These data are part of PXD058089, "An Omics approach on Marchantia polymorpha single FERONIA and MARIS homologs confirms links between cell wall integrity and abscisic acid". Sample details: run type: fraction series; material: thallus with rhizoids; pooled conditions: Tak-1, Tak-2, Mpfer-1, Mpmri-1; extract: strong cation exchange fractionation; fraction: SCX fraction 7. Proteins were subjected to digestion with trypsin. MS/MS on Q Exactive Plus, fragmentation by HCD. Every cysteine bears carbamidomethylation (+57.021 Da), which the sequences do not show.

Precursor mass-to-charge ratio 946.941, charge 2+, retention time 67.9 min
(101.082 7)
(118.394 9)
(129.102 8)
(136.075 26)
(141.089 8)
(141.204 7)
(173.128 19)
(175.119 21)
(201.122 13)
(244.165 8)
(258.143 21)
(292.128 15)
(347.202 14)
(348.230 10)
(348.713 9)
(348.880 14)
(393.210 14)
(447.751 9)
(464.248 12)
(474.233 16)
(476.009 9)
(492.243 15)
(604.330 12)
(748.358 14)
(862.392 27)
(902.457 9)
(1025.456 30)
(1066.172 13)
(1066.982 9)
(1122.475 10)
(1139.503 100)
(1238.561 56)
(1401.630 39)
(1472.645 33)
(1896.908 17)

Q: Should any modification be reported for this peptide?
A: Nope.

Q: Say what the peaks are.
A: [(1139.503, "y(10)"), (1238.561, "y(11)"), (1401.630, "y(12)"), (1025.456, "y(9)"), (862.392, "y(8)"), (136.075, "imm. Y"), (258.143, "b(3)"), (175.119, "y(1)"), (173.128, "a(2)"), (474.233, "b(5)-H2O"), (492.243, "b(5)"), (292.128, "GYA internal"), (347.202, "y(3)"), (748.358, "y(7)"), (201.122, "b(2)"), (464.248, "a(5)"), (1122.475, "y(10)-NH3")]

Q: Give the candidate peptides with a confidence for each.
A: SLGYAYVNYNSAQDATR (99%)

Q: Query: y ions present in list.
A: y1, y3, y7, y8, y9, y10, y11 and y12.